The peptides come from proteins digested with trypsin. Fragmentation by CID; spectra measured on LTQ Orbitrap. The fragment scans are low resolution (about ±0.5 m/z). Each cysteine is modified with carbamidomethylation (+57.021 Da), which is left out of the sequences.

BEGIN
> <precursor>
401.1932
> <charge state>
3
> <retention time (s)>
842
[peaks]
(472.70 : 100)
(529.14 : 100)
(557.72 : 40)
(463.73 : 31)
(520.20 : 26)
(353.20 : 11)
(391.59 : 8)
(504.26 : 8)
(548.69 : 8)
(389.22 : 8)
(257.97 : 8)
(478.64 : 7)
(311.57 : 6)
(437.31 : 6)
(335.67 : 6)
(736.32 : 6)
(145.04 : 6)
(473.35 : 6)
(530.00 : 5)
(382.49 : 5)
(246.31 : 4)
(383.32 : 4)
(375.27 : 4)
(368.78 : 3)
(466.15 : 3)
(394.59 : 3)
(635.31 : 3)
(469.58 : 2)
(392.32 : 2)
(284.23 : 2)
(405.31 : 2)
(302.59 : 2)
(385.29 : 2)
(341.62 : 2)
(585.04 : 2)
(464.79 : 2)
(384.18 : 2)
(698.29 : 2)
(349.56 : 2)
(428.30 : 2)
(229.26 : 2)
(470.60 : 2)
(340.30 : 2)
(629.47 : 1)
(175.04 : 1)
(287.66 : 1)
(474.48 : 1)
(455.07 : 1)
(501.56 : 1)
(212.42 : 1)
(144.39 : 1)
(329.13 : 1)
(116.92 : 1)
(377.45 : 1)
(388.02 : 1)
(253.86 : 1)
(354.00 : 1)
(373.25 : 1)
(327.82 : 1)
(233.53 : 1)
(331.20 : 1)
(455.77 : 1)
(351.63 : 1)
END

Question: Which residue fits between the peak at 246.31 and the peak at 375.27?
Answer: Taking the difference yields 128.96, in agreement with glutamate (E), residue mass 129.04.

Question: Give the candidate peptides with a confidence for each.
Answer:
* SGIAHTMEEAR | near certain, 99%

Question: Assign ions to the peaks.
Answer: 472.70 = y8 2+, 529.14 = y9 2+, 557.72 = y10 2+, 463.73 = y8-H2O 2+, 520.20 = y9-H2O 2+, 353.20 = y9 3+, 504.26 = y4, 548.69 = y10-H2O 2+, 257.97 = b3, 478.64 = b9 2+, 437.31 = y7 2+, 736.32 = y6, 145.04 = b2, 246.31 = y2, 375.27 = y3, 368.78 = y6 2+, 466.15 = b5, 635.31 = y5, 284.23 = b6 2+